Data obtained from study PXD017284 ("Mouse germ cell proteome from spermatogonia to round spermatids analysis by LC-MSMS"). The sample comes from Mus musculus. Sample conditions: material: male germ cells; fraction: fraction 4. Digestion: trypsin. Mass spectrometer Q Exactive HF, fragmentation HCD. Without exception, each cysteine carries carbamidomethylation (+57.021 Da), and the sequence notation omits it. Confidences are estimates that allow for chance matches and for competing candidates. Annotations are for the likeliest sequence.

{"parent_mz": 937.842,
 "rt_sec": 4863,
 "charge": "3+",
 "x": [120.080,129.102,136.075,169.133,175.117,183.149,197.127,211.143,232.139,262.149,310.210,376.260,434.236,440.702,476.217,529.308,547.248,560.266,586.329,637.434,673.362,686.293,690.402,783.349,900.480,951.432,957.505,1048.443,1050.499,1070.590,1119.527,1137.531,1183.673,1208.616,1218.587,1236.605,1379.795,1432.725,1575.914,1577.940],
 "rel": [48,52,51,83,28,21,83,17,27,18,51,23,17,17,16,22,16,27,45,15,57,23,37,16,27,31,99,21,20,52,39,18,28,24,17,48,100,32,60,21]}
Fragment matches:
mz,ion
175.117,y1+ +R
262.149,y2+ +S
529.308,y5+ +PGL
586.329,y6+ +G
673.362,y7+ +S
900.480,y9+ +NL
957.505,y10+ +G
1070.590,y11+ +L
1183.673,y12+ +L
1379.795,y14+ +PV
690.402,y14++
1575.914,y16+ +PV
686.293,b6+
783.349,b7+ +P
440.702,b8++ +P
951.432,b9+ +A
476.217,b9++
1050.499,b10+ +V
1137.531,b11+ +S
1236.605,b12+ +V
1432.725,b14+ +PV
1119.527,b11-H2O+
560.266,b11-H2O++
1218.587,b12-H2O+
1208.616,a12+
169.133,int VP-CO
197.127,int VP
310.210,int PVL
Top candidate: DSEKPEPPAVSVPVPVLLGNLSGPGLSR 0.99
PTMs: none
Elemental formula: C125H207N33O40
Share of listed intensity explained: 77%
Cleavages seen: 17 of 27
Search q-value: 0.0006
Protein match: Protein MON2 homolog (Mon2, Q80TL7)
Residues: 1179-1206
Observed mass: 2810.504 Da